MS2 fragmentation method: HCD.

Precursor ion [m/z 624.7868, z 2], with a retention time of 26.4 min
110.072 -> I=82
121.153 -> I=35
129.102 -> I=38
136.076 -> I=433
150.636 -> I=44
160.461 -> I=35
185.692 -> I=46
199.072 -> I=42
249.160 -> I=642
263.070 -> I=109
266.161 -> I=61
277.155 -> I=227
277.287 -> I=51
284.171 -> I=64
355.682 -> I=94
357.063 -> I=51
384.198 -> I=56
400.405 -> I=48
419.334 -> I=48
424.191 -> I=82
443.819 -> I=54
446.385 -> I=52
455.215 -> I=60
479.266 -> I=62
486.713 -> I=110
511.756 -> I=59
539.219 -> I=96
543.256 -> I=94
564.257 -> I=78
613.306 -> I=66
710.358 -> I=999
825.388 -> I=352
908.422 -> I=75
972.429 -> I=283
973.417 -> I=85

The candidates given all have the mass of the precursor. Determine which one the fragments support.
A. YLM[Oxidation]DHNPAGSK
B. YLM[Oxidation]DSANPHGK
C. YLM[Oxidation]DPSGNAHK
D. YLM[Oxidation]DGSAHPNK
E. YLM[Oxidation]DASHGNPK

Option C: YLM[Oxidation]DPSGNAHK. Looking at matched b and y ions, we get 9 for A, 9 for B, 11 for C, 9 for D and 9 for E.

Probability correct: 99%
Peak identities:
mz,ion
284.171,y2
613.306,y6
710.358,y7
355.682,y7^2
825.388,y8
972.429,y9
486.713,y9^2
543.256,y10^2
277.155,b2
424.191,b3
539.219,b4
129.102,y1-H2O
266.161,y2-H2O
908.422,y9-CH4SO
249.160,a2
263.070,int. M[Oxidation]D
564.257,int. PSGNAH
110.072,immonium H
136.076,immonium Y